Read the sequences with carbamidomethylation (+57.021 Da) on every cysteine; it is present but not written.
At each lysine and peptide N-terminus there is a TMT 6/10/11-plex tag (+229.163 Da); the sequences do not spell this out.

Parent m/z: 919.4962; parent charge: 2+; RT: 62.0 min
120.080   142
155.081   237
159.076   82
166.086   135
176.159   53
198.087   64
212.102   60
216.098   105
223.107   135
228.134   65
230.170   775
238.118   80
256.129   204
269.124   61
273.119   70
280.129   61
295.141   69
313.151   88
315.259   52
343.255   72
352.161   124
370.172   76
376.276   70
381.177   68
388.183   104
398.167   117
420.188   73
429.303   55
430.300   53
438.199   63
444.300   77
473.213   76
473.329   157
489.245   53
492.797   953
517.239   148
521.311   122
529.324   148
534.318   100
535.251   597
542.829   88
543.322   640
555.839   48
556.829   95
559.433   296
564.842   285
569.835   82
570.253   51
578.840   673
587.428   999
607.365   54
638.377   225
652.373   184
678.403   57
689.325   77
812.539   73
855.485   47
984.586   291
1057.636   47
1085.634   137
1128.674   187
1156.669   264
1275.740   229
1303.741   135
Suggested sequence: KPGAGDTAFPGTGGF, 99%
Elemental formula: C78[13C]8H130N18[15N]2O24 | Share of listed intensity explained: 69% | Residues whose order the peaks leave open: P2-A4, G5-D6
Fragment annotation: {"166.086": "y1", "223.107": "y2", "280.129": "y3", "381.177": "y4", "438.199": "y5", "535.251": "y6", "587.428": "b1", "812.539": "b4", "984.586": "b6", "1085.634": "b7", "543.322": "b7^2", "1156.669": "b8", "578.840": "b8^2", "1303.741": "b9", "652.373": "b9^2", "420.188": "y5-18", "517.239": "y6-18", "534.318": "b7-18^2", "569.835": "b8-18^2", "559.433": "a1", "1057.636": "a7", "1128.674": "a8", "1275.740": "a9", "155.081": "PG internal", "159.076": "GT internal", "198.087": "GTG-18 internal", "216.098": "GTG internal", "238.118": "PGT-18 internal", "256.129": "PGT internal", "273.119": "GTGG internal", "313.151": "PGTG internal", "370.172": "PGTGG internal", "398.167": "PGAGD internal", "120.080": "immonium F", "230.170": "tag ion"}

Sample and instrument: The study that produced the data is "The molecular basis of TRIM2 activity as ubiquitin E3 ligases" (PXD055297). Species in the dataset: Homo sapiens and Mus musculus. Recorded for this sample: method: TMT isobaric labelling, high pH reversed-phase fractionation, nanoLC-MS/MS DDA; fraction: fraction 3. Proteins were digested with trypsin. The technique used to fragment the peptides was HCD.